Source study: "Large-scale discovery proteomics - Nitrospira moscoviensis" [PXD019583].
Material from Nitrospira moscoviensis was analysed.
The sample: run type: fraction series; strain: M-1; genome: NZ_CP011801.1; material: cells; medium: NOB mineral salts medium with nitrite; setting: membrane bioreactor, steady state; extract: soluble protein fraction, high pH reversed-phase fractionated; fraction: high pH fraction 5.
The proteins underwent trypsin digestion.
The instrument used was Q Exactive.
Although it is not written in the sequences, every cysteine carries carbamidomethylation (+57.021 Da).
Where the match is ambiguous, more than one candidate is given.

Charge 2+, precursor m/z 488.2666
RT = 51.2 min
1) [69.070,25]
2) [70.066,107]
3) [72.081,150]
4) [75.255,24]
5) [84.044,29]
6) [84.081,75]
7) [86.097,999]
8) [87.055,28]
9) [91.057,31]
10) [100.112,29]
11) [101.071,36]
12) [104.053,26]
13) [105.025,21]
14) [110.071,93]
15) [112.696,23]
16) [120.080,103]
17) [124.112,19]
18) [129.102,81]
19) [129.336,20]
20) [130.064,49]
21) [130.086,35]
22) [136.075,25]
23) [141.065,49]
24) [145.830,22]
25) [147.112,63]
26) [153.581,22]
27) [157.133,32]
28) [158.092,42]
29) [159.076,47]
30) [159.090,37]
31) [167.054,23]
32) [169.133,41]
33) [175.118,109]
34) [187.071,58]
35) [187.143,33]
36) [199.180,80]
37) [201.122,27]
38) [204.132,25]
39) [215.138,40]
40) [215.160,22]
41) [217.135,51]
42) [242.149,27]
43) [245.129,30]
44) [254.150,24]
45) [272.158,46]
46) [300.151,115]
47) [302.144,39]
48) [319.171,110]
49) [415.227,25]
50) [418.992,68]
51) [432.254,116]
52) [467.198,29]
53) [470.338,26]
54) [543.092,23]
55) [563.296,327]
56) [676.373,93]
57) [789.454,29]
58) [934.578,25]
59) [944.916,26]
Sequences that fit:
  ADLIMLGSR (secure)
PTMs: none
Molecular formula: C41H74N12O13S
Share of listed intensity explained: 55%
Bonds covered: 6 of 8
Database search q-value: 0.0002
Protein: Putative Universal stress protein (NITMOv2_3861, A0A0K2GH07)
Taxon: Nitrospira moscoviensis
Precursor neutral mass: 974.519 Da
Matched peaks:
1) [69.070,25] <?>
2) [70.066,107] <?>
3) [72.081,150] <?>
4) [75.255,24] <?>
5) [84.044,29] <?>
6) [84.081,75] <?>
7) [86.097,999] <immonium L/I>
8) [87.055,28] <?>
9) [91.057,31] <?>
10) [100.112,29] <?>
11) [101.071,36] <?>
12) [104.053,26] <immonium M>
13) [105.025,21] <?>
14) [110.071,93] <?>
15) [112.696,23] <?>
16) [120.080,103] <?>
17) [124.112,19] <?>
18) [129.102,81] <?>
19) [129.336,20] <?>
20) [130.064,49] <?>
21) [130.086,35] <?>
22) [136.075,25] <?>
23) [141.065,49] <?>
24) [145.830,22] <?>
25) [147.112,63] <?>
26) [153.581,22] <?>
27) [157.133,32] <?>
28) [158.092,42] <y1-NH3>
29) [159.076,47] <a2>
30) [159.090,37] <?>
31) [167.054,23] <?>
32) [169.133,41] <?>
33) [175.118,109] <y1>
34) [187.071,58] <b2>
35) [187.143,33] <?>
36) [199.180,80] <?>
37) [201.122,27] <?>
38) [204.132,25] <?>
39) [215.138,40] <?>
40) [215.160,22] <?>
41) [217.135,51] <?>
42) [242.149,27] <?>
43) [245.129,30] <y2-NH3>
44) [254.150,24] <?>
45) [272.158,46] <a3>
46) [300.151,115] <b3>
47) [302.144,39] <y3-NH3>
48) [319.171,110] <y3>
49) [415.227,25] <y4-NH3>
50) [418.992,68] <?>
51) [432.254,116] <y4>
52) [467.198,29] <?>
53) [470.338,26] <?>
54) [543.092,23] <?>
55) [563.296,327] <y5>
56) [676.373,93] <y6>
57) [789.454,29] <y7>
58) [934.578,25] <?>
59) [944.916,26] <?>